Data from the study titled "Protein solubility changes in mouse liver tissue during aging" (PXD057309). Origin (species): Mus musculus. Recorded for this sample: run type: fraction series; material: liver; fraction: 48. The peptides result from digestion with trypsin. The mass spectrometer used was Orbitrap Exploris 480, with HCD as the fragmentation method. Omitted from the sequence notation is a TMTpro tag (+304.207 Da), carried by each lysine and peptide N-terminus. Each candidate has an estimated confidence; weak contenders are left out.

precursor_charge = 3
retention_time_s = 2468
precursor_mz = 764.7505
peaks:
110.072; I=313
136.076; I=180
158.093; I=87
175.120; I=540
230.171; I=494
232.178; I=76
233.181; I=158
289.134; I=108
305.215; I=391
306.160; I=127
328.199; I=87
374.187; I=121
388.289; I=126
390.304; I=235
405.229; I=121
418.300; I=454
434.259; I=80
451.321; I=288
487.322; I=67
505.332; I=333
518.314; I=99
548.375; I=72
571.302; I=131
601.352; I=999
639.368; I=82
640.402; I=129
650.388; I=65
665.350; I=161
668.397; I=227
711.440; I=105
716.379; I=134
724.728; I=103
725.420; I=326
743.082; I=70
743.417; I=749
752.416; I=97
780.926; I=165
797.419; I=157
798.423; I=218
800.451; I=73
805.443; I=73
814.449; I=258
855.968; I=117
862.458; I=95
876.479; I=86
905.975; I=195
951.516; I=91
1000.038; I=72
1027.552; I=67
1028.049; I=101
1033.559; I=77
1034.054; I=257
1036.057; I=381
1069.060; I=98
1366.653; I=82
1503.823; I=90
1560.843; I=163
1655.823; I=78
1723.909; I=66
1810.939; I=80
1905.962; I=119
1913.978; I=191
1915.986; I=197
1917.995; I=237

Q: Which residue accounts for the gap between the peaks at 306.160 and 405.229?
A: Delta = 99.069; match: valine (V) (residue mass 99.068).

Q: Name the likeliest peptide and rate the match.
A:
1) LSYGPEEKDM(+15.99)IVMR [0.99]

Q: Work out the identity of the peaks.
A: imm(Y) = 136.076, y1-NH3 = 158.093, y1 = 175.120, y2-NH3 = 289.134, tag ion = 305.215, y2 = 306.160, a1 = 390.304, y3 = 405.229, b1 = 418.300, b2-H2O = 487.322, b2 = 505.332, y4 = 518.314, y5-CH4SO = 601.352, a3 = 640.402, b3-H2O = 650.388, y5 = 665.350, b3 = 668.397, y6-CH4SO = 716.379, b4 = 725.420, parent-CH4SO³⁺ = 743.417, b9-H2O²⁺ = 805.443, b9²⁺ = 814.449, b6 = 951.516, y10-CH4SO = 1503.823, y11-CH4SO = 1560.843, y12-CH4SO = 1723.909, y13-CH4SO = 1810.939

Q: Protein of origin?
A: Alpha-aminoadipic semialdehyde synthase, mitochondrial (Aass, Q99K67), residues 826 to 839.

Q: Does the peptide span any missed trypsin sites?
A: missed=1; after K8.